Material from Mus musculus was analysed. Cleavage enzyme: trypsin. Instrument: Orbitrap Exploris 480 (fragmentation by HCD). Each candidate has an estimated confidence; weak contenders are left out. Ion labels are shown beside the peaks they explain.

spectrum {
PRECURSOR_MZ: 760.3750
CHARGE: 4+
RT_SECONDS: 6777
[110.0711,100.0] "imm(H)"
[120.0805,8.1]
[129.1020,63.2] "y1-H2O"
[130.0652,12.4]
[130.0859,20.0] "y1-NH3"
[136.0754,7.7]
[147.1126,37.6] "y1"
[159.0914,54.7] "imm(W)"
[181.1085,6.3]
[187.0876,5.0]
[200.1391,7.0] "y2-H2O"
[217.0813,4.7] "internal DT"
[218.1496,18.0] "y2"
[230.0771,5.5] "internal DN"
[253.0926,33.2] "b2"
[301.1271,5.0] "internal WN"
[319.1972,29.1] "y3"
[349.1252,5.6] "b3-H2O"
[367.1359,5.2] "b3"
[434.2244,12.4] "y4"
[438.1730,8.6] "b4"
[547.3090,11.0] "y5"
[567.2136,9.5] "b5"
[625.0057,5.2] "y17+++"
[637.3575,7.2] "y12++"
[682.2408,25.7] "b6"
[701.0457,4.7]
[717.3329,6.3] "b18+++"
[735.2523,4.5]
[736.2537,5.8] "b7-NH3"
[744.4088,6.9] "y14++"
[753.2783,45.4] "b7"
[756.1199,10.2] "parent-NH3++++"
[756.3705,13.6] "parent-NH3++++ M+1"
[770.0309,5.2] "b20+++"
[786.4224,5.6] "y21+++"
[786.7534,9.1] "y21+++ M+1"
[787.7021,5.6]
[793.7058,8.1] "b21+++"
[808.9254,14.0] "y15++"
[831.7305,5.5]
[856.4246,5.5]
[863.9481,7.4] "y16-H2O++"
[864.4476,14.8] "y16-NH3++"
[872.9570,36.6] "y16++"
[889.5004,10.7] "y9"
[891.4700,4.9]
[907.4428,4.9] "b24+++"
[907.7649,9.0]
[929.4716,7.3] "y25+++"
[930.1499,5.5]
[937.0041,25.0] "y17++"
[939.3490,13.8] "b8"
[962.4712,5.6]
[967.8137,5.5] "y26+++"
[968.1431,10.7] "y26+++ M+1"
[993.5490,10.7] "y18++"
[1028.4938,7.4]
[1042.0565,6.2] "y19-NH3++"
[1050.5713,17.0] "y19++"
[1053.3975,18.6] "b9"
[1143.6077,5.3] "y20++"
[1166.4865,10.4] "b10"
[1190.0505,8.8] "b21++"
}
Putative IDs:
- HDNAEDAWNLKQEVDRLDASAILDTAK [99%]
Modified residues: none
Chemical formula: C129H204N38O47
Monoisotopic mass: 3037.4741 Da
Share of listed intensity explained: 89%
Bonds covered: 22 of 26
Source protein: Leucine-rich PPR motif-containing protein, mitochondrial (Lrpprc, Q6PB66)
Location: 723-749
Organism: Mus musculus